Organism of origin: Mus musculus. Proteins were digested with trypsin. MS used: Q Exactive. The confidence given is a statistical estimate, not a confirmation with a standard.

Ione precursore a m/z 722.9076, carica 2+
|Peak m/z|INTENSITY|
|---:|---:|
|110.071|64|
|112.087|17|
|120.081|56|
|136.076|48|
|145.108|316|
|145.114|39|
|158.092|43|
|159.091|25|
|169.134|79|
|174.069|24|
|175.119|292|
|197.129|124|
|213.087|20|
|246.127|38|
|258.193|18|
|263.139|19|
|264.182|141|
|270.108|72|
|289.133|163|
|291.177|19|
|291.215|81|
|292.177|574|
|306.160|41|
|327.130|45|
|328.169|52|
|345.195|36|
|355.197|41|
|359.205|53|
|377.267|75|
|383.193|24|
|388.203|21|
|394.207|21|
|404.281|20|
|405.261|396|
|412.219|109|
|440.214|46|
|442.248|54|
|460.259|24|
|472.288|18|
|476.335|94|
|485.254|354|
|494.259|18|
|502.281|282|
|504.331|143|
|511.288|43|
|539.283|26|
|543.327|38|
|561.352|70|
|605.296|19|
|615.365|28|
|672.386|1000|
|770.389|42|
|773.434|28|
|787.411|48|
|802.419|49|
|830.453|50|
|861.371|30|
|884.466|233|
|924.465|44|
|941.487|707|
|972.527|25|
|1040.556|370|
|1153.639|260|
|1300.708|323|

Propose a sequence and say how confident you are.
(itraq4)-FLVGPDGIPVMR [99%]

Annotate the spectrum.
175.12 y1 +R, 306.16 y2 +M, 502.28 y4 +PV, 615.37 y5 +I, 672.39 y6 +G, 787.41 y7 +D, 394.21 y7++, 884.47 y8 +P, 941.49 y9 +G, 1040.56 y10 +V, 1153.64 y11 +L, 292.18 b1 +(itraq4)-F, 405.26 b2 +L, 504.33 b3 +V, 561.35 b4 +G, 773.43 b6 +PD, 830.45 b7 +G, 158.09 y1-NH3, 289.13 y2-NH3, 388.20 y3-NH3, 485.25 y4-NH3, 770.39 y7-NH3, 924.47 y9-NH3, 264.18 a1, 377.27 a2, 476.34 a3, 169.13 internal PV-CO, 197.13 internal PV, 213.09 internal PD, 270.11 internal GPD, 327.13 internal GPDG, 328.17 internal PVM, 383.19 internal PDGI, 112.09 imm(R-NH3), 120.08 imm(F), 145.11 whole tag

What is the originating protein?
Epididymal secretory glutathione peroxidase (Gpx5, P21765), residues 186 to 197; number of other genes with the same peptide: 1.

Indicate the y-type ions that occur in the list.
y1, y2, y4, y5, y6, y7, y8, y9, y10 and y11.